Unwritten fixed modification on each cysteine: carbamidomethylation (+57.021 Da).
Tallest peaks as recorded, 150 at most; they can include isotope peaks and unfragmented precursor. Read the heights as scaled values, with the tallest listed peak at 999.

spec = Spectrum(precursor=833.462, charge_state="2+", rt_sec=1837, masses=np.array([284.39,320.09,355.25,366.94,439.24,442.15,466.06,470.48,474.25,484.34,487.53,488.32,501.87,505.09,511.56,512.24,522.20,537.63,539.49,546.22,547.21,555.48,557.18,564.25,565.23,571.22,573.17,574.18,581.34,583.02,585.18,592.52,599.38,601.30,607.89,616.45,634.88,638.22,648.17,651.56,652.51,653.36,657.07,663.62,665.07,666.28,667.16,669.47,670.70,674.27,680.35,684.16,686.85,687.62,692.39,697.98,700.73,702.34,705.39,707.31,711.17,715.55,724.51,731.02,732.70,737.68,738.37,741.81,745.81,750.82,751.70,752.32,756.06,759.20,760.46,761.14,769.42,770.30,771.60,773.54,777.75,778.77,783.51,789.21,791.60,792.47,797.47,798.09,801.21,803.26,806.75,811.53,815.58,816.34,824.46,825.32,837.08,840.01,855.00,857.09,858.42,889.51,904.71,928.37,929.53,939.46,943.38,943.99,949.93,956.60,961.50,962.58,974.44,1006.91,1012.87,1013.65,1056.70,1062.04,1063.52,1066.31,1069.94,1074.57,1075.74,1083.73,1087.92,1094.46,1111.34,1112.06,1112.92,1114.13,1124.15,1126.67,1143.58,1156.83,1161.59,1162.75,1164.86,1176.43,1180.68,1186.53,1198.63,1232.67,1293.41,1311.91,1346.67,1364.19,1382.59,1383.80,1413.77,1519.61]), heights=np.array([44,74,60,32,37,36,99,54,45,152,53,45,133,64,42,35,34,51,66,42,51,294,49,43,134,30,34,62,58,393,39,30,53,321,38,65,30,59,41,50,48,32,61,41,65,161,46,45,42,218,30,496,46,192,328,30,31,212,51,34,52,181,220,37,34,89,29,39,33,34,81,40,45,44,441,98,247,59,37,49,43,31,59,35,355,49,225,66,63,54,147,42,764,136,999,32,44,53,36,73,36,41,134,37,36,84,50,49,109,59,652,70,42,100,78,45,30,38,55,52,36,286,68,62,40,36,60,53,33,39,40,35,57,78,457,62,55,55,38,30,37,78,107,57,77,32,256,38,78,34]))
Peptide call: AFTNASLGLVHSLAHK (prob. 99%)
Modified residues: none
Elemental formula: C75H120N22O21
Monoisotopic mass: 1664.8998 Da
Bonds covered: 14 of 15
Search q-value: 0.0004
From protein: Iron-containing alcohol dehydrogenase (FXB42_01820, A0A5D0WWM4)
Taxon: Acetobacterium wieringae
Neutral mass: 1664.909 Da
Cleavage: one end was not made by the enzyme
What each peak is: 320.09 [b3]; 355.25 [y3]; 505.09 [b5]; 555.48 [y5]; 564.25 [a6]; 574.18 [b6-H2O]; 674.27 [y6-H2O or y13++]; 692.39 [y6]; 705.39 [b7]; 715.55 [y14-H2O++]; 724.51 [y14++]; 760.46 [b15++]; 791.60 [y7]; 792.47 [y7 isotope]; 824.46 [precursor-H2O++]; 858.42 [b9-NH3]; 904.71 [y8]; 961.50 [y9]; 962.58 [y9 isotope]; 974.44 [b10]; 1074.57 [y10]; 1075.74 [y10 isotope]; 1143.58 [y11-H2O]; 1161.59 [y11]; 1162.75 [y11 isotope]; 1198.63 [b12]; 1232.67 [y12]; 1346.67 [y13]; 1382.59 [b14]

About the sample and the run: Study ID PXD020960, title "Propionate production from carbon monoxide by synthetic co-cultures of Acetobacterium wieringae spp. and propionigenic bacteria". Organisms in this study: Acetobacterium wieringae and Anaerotignum neopropionicum DSM 3847. Recorded for this sample: strain: Acetobacterium wieringae strain JM + Anaerotignum neopropionicum DSM 3847; material: cell pellet; treatment: carbon monoxide with 20 mM acetate; medium: basal medium with 1 mM formate, 0.1 g/L yeast extract, 20 mM acetate, CO/N2/CO2 (50:30:20) headspace; time: day 15; extract: SDS lysate, in-gel trypsin digest; fraction: gel slice 1. Proteins were digested with trypsin. The measurements used LTQ Orbitrap as the mass spectrometer and CID for fragmentation. Low-resolution MS/MS; allow 0.5 m/z on fragment masses.